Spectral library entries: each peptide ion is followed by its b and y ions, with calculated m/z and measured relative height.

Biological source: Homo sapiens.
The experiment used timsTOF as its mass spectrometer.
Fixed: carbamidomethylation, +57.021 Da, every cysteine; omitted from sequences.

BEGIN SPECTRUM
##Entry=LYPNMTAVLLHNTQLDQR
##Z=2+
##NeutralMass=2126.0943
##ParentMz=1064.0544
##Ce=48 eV
m/z	norm. int.	label
303.178	844	y2
531.289	503	y4
619.291	387	b5
874.438	302	y7
890.444	558	b8
1003.528	209	b9
1011.497	999	y8
1116.612	705	b10
1124.581	480	y9
1237.665	550	y10
1253.671	883	b11
1407.770	875	y12
1508.818	302	y13
END SPECTRUM

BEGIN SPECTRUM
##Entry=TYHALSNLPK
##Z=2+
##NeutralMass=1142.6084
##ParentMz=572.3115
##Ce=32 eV
m/z	norm. int.	label
244.166	581	y2
357.250	108	y3
402.177	452	b3
471.293	146	y4
473.214	185	b4
558.325	342	y5
586.298	218	b5
671.409	153	y6
673.330	117	b6
742.446	999	y7
787.373	180	b7
879.505	220	y8
900.457	373	b8
997.510	189	b9
END SPECTRUM

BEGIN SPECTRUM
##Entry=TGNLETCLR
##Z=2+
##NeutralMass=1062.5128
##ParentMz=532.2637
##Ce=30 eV
m/z	norm. int.	label
273.119	453	b3
288.203	156	y2
386.203	173	b4
448.234	360	y3
515.246	220	b5
549.281	855	y4
678.324	999	y5
776.324	62	b7
791.408	215	y6
889.408	73	b8
905.451	261	y7
962.472	132	y8
END SPECTRUM